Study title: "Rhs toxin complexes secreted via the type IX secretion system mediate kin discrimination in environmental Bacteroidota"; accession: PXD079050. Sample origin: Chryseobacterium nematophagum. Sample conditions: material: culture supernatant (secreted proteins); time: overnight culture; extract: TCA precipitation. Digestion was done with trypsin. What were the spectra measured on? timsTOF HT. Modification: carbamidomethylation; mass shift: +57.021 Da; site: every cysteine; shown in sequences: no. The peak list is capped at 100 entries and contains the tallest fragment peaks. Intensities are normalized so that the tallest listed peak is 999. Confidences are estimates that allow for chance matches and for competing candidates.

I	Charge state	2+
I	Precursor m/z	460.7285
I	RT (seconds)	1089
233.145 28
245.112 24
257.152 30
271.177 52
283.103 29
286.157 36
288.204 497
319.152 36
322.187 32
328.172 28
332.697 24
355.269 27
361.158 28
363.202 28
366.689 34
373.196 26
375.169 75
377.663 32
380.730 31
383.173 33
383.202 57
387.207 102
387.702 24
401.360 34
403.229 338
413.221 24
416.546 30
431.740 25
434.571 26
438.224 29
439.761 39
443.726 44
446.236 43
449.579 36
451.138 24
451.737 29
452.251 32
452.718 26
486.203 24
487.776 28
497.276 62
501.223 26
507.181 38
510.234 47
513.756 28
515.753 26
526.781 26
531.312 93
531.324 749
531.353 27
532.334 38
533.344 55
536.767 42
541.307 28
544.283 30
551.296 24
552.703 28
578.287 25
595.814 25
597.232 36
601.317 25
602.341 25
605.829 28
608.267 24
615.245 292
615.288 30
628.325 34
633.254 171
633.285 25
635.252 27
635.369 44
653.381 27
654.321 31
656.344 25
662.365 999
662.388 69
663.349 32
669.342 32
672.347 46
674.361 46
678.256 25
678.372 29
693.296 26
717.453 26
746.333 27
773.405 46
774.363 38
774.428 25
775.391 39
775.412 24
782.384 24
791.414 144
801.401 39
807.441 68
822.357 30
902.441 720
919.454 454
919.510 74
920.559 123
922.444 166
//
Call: EEMKDLR
Chance of being right: 0.99
Other candidates: -
Modifications: none
Explained intensity: 43%
Bond coverage: 6 of 6
Measured neutral mass: 919.442 Da
Residues the ladder does not order: none
Fragment assignments: y(2)-NH3 271.177, y(2) 288.204, internal-MKD 375.169, y(3) 403.229, y(4) 531.324, b(5)-H2O 615.245, b(5) 633.254, y(5) 662.365, b(6) 746.333, y(6) 791.414